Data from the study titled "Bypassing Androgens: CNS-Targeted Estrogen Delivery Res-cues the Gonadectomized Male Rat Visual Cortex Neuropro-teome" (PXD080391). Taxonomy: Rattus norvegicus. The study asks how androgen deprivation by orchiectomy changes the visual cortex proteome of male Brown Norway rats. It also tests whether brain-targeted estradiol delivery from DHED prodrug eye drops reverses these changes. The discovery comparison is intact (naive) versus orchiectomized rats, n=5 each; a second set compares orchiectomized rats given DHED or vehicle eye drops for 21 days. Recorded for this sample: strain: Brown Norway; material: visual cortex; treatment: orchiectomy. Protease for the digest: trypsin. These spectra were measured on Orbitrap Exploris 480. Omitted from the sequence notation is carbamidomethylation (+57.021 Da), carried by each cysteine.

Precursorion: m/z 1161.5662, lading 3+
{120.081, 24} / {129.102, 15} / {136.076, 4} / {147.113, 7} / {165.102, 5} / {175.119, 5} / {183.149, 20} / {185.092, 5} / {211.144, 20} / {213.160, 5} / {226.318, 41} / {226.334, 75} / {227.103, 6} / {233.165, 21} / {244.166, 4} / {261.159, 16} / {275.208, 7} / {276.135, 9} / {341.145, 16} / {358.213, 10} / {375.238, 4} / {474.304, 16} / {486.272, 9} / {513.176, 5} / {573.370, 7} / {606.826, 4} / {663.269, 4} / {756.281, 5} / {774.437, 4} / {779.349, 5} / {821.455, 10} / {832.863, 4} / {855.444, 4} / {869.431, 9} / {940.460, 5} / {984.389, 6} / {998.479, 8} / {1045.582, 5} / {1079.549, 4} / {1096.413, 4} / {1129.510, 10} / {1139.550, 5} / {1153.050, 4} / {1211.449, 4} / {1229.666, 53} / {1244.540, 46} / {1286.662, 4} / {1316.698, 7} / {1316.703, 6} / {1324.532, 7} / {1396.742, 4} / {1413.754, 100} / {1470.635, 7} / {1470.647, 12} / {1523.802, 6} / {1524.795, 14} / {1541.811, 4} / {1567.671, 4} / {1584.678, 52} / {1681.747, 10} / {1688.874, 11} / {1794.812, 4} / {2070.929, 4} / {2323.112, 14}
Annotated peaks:
120.08 → imm F
129.10 → y1-H2O
147.11 → y1
183.15 → int PL-CO
185.09 → int PS
211.14 → int PL
213.16 → int LV
227.10 → int PE
233.17 → a2
261.16 → b2
275.21 → y2
276.14 → int FQ
341.15 → int PEN
358.21 → int PLF
474.30 → y4
486.27 → int PLFQ
513.18 → int HEMD
573.37 → y5
606.83 → y11-NH3++
832.86 → b14-NH3++
869.43 → b7
998.48 → b8
1045.58 → y9
1129.51 → b9
1229.67 → y11
1244.54 → b10
1316.70 → y12
1413.75 → y13
1470.64 → b12
1523.80 → y14-H2O
1524.80 → y14-NH3
1541.81 → y14
1584.68 → b13
1688.87 → y15
1794.81 → b15
Top candidate: FILDGWHEMDPENPLFQPSPSMNNLVAQKK
Match probability: 0.99
Modifications: none; Theoretical neutral mass: 3481.6799 Da; Mass error: -0.9 ppm; Matched intensity: 68%; Backbone bonds with an ion: 17 of 29; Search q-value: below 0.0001; Observed mass: 3481.677 Da; Order taken from the database: F1-I2, L3-H7, P11-E12, P14-L15, P20-S21, M22-L25, A27-Q28